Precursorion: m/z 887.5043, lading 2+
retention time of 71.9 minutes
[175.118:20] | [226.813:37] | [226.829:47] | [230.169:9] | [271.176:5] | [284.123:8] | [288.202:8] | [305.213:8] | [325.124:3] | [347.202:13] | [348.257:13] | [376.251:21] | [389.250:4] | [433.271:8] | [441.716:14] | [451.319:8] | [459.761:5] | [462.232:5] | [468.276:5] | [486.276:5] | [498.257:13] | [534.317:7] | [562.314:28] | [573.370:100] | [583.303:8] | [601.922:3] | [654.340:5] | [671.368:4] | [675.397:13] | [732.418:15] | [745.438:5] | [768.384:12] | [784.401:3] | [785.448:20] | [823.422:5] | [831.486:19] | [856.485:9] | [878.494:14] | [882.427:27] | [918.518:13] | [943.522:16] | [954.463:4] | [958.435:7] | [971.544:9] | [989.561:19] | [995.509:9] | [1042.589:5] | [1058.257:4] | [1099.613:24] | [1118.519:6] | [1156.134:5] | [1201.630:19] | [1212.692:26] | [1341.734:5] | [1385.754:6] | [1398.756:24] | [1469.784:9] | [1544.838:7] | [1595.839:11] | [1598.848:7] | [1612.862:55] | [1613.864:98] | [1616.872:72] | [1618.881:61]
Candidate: (+304.21)-AGELGVSAPDALTLR
Probability correct: 99%
Mods: a TMTpro tag on the N-terminus; Formula: C71[13C]7H133N19[15N]2O25; Theoretical neutral mass: 1772.9957 Da; Bond coverage: 12 of 14; Protein: ABC-type dipeptide/oligopeptide/nickel transport systems (oppA, Q6MLN5); Position in protein: 136-150; Protein's organism: Bdellovibrio bacteriovorus
Matched peaks: 175.118 (y1), 288.202 (y2), 389.250 (y3), 573.370 (y5), 785.448 (y7), 856.485 (y8), 943.522 (y9), 1042.589 (y10), 1099.613 (y11), 1212.692 (y12), 1341.734 (y13), 671.368 (y13++), 1398.756 (y14), 376.251 (b1), 433.271 (b2), 562.314 (b3), 675.397 (b4), 732.418 (b5), 831.486 (b6), 918.518 (b7), 989.561 (b8), 1201.630 (b10), 1385.754 (b12), 271.176 (y2-NH3), 971.544 (b8-H2O), 348.257 (a1), 534.317 (a3), 878.494 (precursor-H2O++), 284.123 (internal APD), 498.257 (internal PDALT), 305.213 (cleaved tag)

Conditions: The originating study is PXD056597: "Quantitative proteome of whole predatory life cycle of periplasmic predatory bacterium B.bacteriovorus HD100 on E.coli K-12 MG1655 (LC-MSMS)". The sample originates from Bdellovibrio bacteriovorus HD100. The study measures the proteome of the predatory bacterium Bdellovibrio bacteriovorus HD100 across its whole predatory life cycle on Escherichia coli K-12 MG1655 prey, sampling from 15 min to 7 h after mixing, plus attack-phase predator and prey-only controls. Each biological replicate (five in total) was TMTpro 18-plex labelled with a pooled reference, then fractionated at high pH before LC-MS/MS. Sample conditions: strain: HD100 and K-12 MG1655; material: cell pellet; genotype: wild type; medium: Ca/HEPES buffer. Enzyme: trypsin. Measured on Orbitrap Fusion Lumos.